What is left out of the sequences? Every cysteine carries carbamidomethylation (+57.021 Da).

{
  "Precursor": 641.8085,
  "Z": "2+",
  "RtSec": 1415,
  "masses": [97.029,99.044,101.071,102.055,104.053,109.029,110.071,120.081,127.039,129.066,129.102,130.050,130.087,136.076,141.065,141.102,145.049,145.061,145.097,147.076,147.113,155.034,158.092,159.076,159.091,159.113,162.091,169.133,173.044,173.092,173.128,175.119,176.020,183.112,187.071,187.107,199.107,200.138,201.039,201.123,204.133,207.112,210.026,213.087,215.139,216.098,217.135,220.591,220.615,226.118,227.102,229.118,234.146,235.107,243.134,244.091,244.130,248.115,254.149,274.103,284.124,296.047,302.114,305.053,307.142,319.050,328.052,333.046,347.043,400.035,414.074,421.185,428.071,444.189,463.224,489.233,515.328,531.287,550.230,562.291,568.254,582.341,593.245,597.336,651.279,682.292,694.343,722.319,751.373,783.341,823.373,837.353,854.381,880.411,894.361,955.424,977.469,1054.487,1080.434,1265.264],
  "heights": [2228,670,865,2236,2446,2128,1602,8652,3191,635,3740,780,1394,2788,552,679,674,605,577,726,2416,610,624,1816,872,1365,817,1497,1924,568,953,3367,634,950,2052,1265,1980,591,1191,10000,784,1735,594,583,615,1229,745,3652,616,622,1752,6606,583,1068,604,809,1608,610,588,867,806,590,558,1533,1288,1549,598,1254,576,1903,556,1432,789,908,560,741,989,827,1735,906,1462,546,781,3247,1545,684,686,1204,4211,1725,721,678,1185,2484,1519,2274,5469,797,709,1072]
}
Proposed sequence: DLVTATNFNCK - high, 99%
Theoretical neutral mass: 1281.6023 Da
Precursor error: +0.1 ppm
Backbone bonds with an ion: 9 of 10
Order not fixed by the main ion series: D1-L2
Peaks accounted for: y1 +K at 147.113; y2 +C at 307.142; y3 +N at 421.185; y4 +F at 568.254; y5 +N at 682.292; y6 +T at 783.341; y7 +A at 854.381; y8 +T at 955.424; y9 +V at 1054.487; b2 +DL at 229.118; y1-H2O at 129.102; y1-NH3 at 130.087; y7-NH3 at 837.353; a2 at 201.123; Imm-F at 120.081

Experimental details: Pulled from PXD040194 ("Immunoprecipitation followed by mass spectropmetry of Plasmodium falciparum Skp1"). The sample comes from Plasmodium falciparum 3D7. Peptides were generated by digestion with trypsin. Fragment spectra were generated by HCD and measured on Q Exactive HF.